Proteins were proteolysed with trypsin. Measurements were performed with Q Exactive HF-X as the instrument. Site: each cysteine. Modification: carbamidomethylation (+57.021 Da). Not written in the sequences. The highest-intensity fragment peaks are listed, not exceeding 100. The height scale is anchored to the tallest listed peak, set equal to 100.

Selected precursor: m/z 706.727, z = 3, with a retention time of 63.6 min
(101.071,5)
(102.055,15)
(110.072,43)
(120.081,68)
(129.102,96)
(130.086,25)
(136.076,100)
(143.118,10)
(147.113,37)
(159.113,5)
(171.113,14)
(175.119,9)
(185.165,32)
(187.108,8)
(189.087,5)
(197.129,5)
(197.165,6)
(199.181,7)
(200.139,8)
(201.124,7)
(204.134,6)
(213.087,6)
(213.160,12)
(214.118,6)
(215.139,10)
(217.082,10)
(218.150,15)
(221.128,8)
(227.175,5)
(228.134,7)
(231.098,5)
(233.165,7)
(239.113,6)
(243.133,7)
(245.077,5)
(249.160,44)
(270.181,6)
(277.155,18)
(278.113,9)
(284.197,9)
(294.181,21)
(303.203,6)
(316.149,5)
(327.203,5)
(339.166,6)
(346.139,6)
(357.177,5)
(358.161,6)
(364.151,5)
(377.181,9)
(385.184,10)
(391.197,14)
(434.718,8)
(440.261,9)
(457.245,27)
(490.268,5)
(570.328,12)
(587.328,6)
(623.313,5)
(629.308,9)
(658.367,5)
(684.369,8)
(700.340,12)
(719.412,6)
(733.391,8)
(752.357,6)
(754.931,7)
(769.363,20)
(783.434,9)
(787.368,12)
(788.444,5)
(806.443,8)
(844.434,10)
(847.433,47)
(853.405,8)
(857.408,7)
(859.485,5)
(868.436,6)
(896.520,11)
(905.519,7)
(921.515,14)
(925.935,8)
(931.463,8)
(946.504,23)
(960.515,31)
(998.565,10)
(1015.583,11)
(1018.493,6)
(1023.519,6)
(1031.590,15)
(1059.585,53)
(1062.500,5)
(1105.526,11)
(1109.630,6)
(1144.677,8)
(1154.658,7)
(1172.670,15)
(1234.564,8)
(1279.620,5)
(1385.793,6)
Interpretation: YLSPRTELVLVNYIYFK, 99%
Modified residues: none; Explained intensity: 60%; Bond coverage: 10 of 16; Measured neutral mass: 2117.159 Da; Stretches of unproven order: Y1-L2, S3-E7, V11-N12
Annotated peaks: [(102.055, "E immonium"), (120.081, "F immonium"), (129.102, "y1-H2O"), (130.086, "y1-NH3"), (136.076, "Y immonium"), (147.113, "y1"), (185.165, "internal LV-CO"), (201.124, "internal LS"), (213.087, "internal TE-H2O"), (213.160, "internal LV"), (214.118, "internal VN"), (215.139, "internal EL-CO"), (231.098, "internal TE"), (243.133, "internal EL"), (249.160, "a2"), (277.155, "b2"), (278.113, "internal NY"), (294.181, "y2"), (327.203, "internal LVN"), (377.181, "internal VNY"), (391.197, "internal NYI"), (457.245, "y3"), (490.268, "internal LVNY"), (570.328, "y4"), (733.391, "y5"), (847.433, "b7"), (921.515, "y15²⁺"), (946.504, "y7"), (960.515, "b8"), (1031.590, "a9"), (1059.585, "b9"), (1144.677, "a10"), (1154.658, "b10-H2O"), (1172.670, "b10")]
Probable co-eluting peptide: HTFSGVASVESSSGEAFHVGK, charge 3, m/z 707.34; its peaks: y2 204.134, b2 239.113, y3 303.203, y4 440.261, y5 587.328, b6 629.308, y6 658.367, b7 700.340, y8 844.434, y9 931.463, y10 1018.493, y11 1105.526, y12 1234.564